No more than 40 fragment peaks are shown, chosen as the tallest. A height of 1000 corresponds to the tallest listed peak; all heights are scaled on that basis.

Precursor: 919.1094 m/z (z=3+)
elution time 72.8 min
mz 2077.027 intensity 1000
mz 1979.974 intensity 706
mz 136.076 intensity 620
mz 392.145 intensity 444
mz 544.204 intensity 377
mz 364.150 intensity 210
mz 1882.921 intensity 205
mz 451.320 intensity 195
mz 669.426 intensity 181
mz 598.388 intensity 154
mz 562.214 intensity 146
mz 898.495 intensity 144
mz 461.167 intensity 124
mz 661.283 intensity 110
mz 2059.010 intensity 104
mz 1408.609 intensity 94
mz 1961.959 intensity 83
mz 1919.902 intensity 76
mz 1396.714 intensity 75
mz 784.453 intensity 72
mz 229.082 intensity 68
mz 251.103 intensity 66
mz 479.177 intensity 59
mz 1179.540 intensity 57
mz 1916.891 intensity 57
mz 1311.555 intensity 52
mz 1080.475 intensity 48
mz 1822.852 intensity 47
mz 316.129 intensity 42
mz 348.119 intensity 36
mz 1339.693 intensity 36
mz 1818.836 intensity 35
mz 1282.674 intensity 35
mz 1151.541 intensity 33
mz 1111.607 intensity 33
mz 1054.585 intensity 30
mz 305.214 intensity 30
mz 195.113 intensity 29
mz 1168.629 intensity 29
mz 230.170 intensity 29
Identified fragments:
2077.027  y21
1979.974  y20
136.076  Imm-Y
392.145  b3
364.150  a3
1882.921  y19
451.320  y1
669.426  y3
598.388  y2
562.214  b5-H2O
898.495  y5
461.167  b4-H2O
661.283  b6-H2O
2059.010  y21-H2O
1961.959  y20-H2O
1396.714  y13
784.453  y4
229.082  b2
251.103  internal-YS
479.177  b4
1339.693  y12
1282.674  y11
1111.607  y8
1054.585  y7
305.214  tag ion
195.113  internal-PP
1168.629  y9
Interpretation: [Acetyl]-ADYSTVPPPSSGSAGGGGGGGVNDAFK[TMTpro]
Reliability: 0.99
Molecular formula: C112[13C]7H180N30[15N]2O43; Calculated monoisotopic mass: 2754.3058 Da; Mass error: +0.2 ppm; Share of listed intensity explained: 84%; Species: Rattus norvegicus; Neutral mass: 2754.306 Da

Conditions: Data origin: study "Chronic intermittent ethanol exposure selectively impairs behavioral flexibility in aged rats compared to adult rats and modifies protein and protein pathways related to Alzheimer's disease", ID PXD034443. The sample originates from Rattus norvegicus. Recorded for this sample: material: hippocampus; time: aged (70 weeks old at start); tmt mix: ethanol gavage and water gavage rats; fraction: 13. Proteins were cut into peptides with trypsin. MS/MS acquired on Q Exactive HF.